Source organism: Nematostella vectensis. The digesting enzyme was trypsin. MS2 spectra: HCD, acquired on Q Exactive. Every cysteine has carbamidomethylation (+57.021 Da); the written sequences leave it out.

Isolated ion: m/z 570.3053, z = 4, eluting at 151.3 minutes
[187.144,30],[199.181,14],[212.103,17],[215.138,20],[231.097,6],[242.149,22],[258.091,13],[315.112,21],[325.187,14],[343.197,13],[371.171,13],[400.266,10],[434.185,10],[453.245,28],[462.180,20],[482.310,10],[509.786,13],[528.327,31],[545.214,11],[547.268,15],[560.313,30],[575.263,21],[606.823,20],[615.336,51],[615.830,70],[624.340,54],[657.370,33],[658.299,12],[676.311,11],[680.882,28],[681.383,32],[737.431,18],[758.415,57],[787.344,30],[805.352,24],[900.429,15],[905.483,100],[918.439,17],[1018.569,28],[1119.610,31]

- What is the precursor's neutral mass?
  In daltons, 2277.192, from (m/z − 1.00728) × 4.

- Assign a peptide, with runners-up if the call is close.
  GPCFLTELIQTIFTEQRPK (prob. 0.98)

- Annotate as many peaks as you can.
  187.144 = int LT-CO | 215.138 = int LT | 231.097 = int TE | 242.149 = int IQ | 258.091 = int PC | 315.112 = b3 | 325.187 = int IQT-H2O | 343.197 = int IQT | 400.266 = y3 | 434.185 = a4 | 453.245 = y7++ | 462.180 = b4 | 509.786 = y8++ | 528.327 = y4 | 547.268 = a5 | 560.313 = y9++ | 575.263 = b5 | 615.336 = y10-H2O++ | 615.830 = y10-NH3++ | 624.340 = y10++ | 657.370 = y5 | 658.299 = b6-H2O | 676.311 = b6 | 680.882 = y11++ | 681.383 = y11++ iso1 | 737.431 = y12++ | 758.415 = y6 | 787.344 = b7-H2O | 805.352 = b7 | 900.429 = b8-H2O | 905.483 = y7 | 918.439 = b8 | 1018.569 = y8 | 1119.610 = y9

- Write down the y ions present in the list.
  y3, y4, y5, y6, y7, y8, y9, y10, y11 and y12.

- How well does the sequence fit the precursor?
  Calc. m/z 570.3030, error +4.1 ppm.

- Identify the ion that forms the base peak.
  Peak at m/z 905.483, assigned y7: the last 7 residues (FTEQRPK), charge 1+.